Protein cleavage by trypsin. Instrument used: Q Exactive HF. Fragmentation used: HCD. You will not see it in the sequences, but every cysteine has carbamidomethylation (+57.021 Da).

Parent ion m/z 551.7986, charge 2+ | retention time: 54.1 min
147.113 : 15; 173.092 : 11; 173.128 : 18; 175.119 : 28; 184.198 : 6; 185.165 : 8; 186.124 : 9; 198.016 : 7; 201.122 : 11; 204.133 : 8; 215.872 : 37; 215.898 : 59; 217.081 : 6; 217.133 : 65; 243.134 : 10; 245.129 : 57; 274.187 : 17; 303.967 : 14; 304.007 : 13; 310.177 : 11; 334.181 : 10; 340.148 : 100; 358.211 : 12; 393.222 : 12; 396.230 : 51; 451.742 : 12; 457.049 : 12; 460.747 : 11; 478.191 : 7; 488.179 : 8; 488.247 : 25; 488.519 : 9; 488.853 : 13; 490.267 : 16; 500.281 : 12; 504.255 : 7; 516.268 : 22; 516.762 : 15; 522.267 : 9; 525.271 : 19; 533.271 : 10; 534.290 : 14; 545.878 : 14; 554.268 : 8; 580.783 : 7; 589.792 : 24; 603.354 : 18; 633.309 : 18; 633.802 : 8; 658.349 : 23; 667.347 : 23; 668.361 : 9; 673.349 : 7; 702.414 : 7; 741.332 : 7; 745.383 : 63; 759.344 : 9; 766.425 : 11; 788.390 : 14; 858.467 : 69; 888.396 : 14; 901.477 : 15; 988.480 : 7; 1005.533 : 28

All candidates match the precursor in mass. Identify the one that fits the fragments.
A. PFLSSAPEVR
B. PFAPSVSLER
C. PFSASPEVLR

Choice A, PFLSSAPEVR. Matched b and y ions by option: 9 for A, 5 for B and 4 for C.

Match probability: 99%
Peaks accounted for:
y1 175.12
a2 217.13
b2 245.13
y2 274.19
b3 358.21
y4 500.28
y6 658.35
y7 745.38
y8 858.47
y9 1005.53